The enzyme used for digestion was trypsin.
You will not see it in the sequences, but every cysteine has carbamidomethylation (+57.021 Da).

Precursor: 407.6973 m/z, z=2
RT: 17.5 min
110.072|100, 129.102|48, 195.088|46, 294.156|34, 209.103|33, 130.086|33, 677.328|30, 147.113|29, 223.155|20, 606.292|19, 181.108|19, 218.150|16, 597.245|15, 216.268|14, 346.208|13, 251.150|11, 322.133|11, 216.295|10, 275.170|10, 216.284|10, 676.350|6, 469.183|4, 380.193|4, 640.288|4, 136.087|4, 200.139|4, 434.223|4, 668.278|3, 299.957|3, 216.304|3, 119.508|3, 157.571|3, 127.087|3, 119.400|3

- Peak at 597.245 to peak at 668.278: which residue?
  The gap equals 71.033 and corresponds to alanine (A), which has a residue mass of 71.037.

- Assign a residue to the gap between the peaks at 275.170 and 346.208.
  The separation is 71.038, consistent with alanine (A) at residue mass 71.037.

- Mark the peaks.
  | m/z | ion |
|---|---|
| 147.113 | y1+ |
| 218.150 | y2+ |
| 275.170 | y3+ |
| 346.208 | y4+ |
| 606.292 | y6+ |
| 677.328 | y7+ |
| 209.103 | b2+ |
| 469.183 | b4+ |
| 597.245 | b6+ |
| 668.278 | b7+ |
| 129.102 | y1-H2O+ |
| 130.086 | y1-NH3+ |
| 200.139 | y2-H2O+ |
| 322.133 | b3-H2O+ |
| 181.108 | a2+ |
| 640.288 | a7+ |
| 110.072 | Imm-H |

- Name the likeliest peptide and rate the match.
  1. HAMEAGAK | very high, 99%

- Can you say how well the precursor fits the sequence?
  With a calculated m/z of 407.6974, the error comes to -0.3 ppm.